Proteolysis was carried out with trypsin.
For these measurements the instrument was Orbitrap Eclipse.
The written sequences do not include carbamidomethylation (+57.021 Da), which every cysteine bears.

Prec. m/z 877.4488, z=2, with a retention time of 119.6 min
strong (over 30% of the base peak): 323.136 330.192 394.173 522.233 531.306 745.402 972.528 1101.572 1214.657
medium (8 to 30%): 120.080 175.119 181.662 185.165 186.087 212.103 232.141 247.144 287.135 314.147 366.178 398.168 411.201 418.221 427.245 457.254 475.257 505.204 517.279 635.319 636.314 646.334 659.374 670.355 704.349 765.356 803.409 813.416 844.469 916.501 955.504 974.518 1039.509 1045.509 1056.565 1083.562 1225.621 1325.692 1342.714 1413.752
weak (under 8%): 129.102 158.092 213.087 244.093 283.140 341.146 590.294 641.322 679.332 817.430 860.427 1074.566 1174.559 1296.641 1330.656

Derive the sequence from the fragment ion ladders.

The precursor is at m/z 877.4488, its charge is 2+, and its neutral mass is 1752.883 Da.

From the C-terminus, the y series, with water plus one proton (19.018) as its origin:
y1 175.119: +156.101 = R
y2 232.141: +57.022 = G
y3 418.221: +186.080 = W
y4 531.306: +113.085 = L/I
y5 646.334: +115.028 = D
y6 745.402: +99.068 = V
y7 844.469: +99.067 = V
y8 972.528: +128.059 = Q
y9 1101.572: +129.044 = E
y10 1214.657: +113.085 = L/I
y11 1342.714: +128.057 = Q
y12 1413.752: +71.038 = A
MH+ - last y ion: 340.14 = a stretch that the mass alone does not identify

Together the steps give (340.14 Da)AQLEQVVDLWGR, with each open stretch written as its mass. L stands for leucine or isoleucine, which have the same mass.

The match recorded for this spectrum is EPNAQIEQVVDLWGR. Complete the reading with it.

340.14 = EPN (calculated 340.138)
Whole peptide: calculated 1752.879 Da, measured 1752.883.

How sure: 0.99
Annotated peaks:
- y1-NH3, 158.092
- y1, 175.119
- internal NA, 186.087
- internal PN, 212.103
- y2, 232.141
- internal PNA, 283.140
- internal NAQ, 314.147
- b3-H2O, 323.136
- b3, 341.146
- b4-H2O, 394.173
- internal PNAQ, 411.201
- y3, 418.221
- b5-H2O, 522.233
- y4, 531.306
- b6-H2O, 635.319
- y5, 646.334
- y6, 745.402
- y7, 844.469
- y8-NH3, 955.504
- y8, 972.528
- y9-H2O, 1083.562
- y9, 1101.572
- y10, 1214.657
- y11-NH3, 1325.692
- y11, 1342.714
- y12, 1413.752